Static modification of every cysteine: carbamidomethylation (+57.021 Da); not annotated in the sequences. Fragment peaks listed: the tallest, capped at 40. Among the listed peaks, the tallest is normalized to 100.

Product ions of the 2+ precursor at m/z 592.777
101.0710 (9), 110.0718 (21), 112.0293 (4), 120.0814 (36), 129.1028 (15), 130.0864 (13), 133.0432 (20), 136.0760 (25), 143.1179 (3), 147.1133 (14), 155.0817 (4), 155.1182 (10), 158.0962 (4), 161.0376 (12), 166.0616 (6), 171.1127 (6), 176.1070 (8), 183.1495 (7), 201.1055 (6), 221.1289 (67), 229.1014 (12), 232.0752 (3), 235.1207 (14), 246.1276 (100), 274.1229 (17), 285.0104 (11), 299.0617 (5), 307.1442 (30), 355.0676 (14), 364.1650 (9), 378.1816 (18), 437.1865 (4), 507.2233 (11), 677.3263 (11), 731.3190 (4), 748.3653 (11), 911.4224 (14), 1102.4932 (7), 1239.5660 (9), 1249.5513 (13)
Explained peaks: [(147.1133, "y1"), (307.1442, "y2"), (378.1816, "y3"), (507.2233, "y4"), (677.3263, "y6"), (748.3653, "y7"), (274.1229, "b2"), (437.1865, "b3"), (129.1028, "y1-H2O"), (130.0864, "y1-NH3"), (133.0432, "a1"), (246.1276, "a2"), (143.1179, "int. GI-CO"), (171.1127, "int. GI"), (232.0752, "int. AC"), (136.0760, "immonium Y")]
Sequence: CLYAGIEACK
Estimated confidence: 99%
Mods: only the fixed ones; Chemical formula: C50H81N13O16S2; Theoretical neutral mass: 1183.5366 Da; Intensity explained: 50%; Bonds covered: 7 of 9; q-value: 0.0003; Measured neutral mass: 1183.539 Da; Stretches of unproven order: C1-L2, G5-I6

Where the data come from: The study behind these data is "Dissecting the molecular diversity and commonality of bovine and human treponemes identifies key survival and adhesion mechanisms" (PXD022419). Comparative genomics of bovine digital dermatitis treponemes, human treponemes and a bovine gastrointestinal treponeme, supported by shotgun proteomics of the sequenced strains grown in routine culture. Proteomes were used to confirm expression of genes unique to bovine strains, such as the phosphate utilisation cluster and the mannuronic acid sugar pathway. Experimental condition: organism: Treponema pedis; material: cell pellet. Digested with trypsin. These spectra were measured on Q Exactive.